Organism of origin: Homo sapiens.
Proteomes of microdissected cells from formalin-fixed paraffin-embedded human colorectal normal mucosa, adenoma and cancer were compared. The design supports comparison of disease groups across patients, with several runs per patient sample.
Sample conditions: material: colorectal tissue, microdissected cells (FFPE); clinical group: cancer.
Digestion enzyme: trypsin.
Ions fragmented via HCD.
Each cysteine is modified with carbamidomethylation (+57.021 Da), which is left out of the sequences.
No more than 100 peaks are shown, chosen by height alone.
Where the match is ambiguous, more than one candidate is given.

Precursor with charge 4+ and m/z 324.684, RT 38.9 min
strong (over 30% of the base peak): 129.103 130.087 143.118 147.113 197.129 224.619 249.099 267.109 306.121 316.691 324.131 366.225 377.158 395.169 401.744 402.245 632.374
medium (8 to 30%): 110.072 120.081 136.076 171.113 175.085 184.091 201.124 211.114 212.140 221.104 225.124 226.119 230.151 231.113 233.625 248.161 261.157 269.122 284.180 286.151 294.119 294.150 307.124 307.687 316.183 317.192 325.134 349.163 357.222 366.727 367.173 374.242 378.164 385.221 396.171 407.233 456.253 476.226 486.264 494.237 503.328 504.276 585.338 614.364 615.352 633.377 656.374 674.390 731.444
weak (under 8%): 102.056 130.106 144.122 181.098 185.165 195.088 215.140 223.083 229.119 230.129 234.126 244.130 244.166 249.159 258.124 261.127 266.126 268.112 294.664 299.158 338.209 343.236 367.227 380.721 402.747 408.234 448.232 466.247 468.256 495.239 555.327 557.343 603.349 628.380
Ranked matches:
1) EHGAVAVERVTK | firm
Elemental formula: C55H94N18O18; Explained intensity: 66%; Cleavages seen: 8 of 11; From protein: NSFL1 cofactor p47 (NSFL1C, Q9UNZ2); Protein positions: 128-139; Protein's organism: Homo sapiens; Observed mass: 1294.707 Da
Labelled peaks:
- 102.056: a1
- 110.072: immonium H
- 129.103: y1-H2O
- 130.087: y1-NH3
- 130.106: y1-H2O 13C
- 143.118: int AV-CO
- 144.122: int AV-CO 13C
- 147.113: y1
- 171.113: int AV
- 195.088: int HG
- 201.124: int VT
- 229.119: int VE
- 230.151: y2-H2O
- 248.161: y2
- 249.099: b2-H2O
- 266.126: int HGA
- 267.109: b2
- 268.112: b2 13C
- 286.151: int ER
- 306.121: b3-H2O
- 307.124: b3-H2O 13C
- 307.687: y5-H2O 2+
- 316.691: y5 2+
- 317.192: y5 2+ 13C
- 357.222: y6-H2O 2+
- 366.225: y6 2+
- 366.727: y6 2+ 13C
- 367.173: a4
- 367.227: y6 2+ 13C2
- 377.158: b4-H2O
- 378.164: b4-H2O 13C
- 385.221: int VER
- 395.169: b4
- 396.171: b4 13C
- 401.744: y7 2+
- 402.245: y7 2+ 13C
- 402.747: y7 2+ 13C2
- 466.247: b9-H2O 2+
- 476.226: b5-H2O
- 494.237: b5
- 495.239: b5 13C
- 503.328: y4
- 614.364: y5-H2O
- 615.352: y5-NH3
- 632.374: y5
- 633.377: y5 13C
- 731.444: y6